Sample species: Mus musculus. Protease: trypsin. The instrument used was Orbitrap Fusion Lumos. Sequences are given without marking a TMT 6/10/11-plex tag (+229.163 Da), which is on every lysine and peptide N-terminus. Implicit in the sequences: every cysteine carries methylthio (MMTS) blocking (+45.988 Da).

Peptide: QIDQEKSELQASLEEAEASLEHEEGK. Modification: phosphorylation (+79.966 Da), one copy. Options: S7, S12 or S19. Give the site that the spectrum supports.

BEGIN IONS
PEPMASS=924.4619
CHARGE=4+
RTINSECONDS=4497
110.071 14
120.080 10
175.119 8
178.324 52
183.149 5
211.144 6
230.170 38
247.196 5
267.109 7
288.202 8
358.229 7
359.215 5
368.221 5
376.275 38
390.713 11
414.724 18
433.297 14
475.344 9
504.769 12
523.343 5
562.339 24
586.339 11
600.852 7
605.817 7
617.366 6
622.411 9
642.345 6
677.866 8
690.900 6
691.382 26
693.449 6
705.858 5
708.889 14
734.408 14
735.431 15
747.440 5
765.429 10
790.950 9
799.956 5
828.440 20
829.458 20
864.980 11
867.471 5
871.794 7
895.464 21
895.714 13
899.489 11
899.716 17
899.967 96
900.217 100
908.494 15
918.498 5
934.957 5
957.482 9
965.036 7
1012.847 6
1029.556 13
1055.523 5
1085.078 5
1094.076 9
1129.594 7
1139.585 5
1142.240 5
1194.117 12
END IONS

The position is S19, as in QIDQEKSELQASLEEAEAS(ph)LEHEEGK. With the modification on S19 there is a fit to b12^2 at 908.494, b14^2 at 1029.556 and b17^2 at 1194.117; with it on S12 there is not. Fits S19, not S7: b8^2 at 708.889, b10^2 at 829.458 and b12^2 at 908.494.

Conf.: 0.99
Assigned peaks: imm(H) (110.071); whole tag (230.170); internal EH (267.109); b1 (358.229); y1 (376.275); y5^2 (414.724); y2 (433.297); y3 (562.339); b3 (586.339); b6^2 (600.852); y9-98^2 (605.817); y4 (691.382); y11-98^2 (705.858); b8^2 (708.889); b9^2 (765.429); y5 (828.440); b10^2 (829.458); b11^2 (864.980); b12-18^2 (899.489); parent-98^4 (899.967); parent-98^4 iso1 (900.217); b12^2 (908.494); y15-98^2 (934.957); y6 (957.482); b13^2 (965.036); b14^2 (1029.556); b15-18^2 (1085.078); b15^2 (1094.076); b16^2 (1129.594); y8-98 (1139.585); b17^2 (1194.117)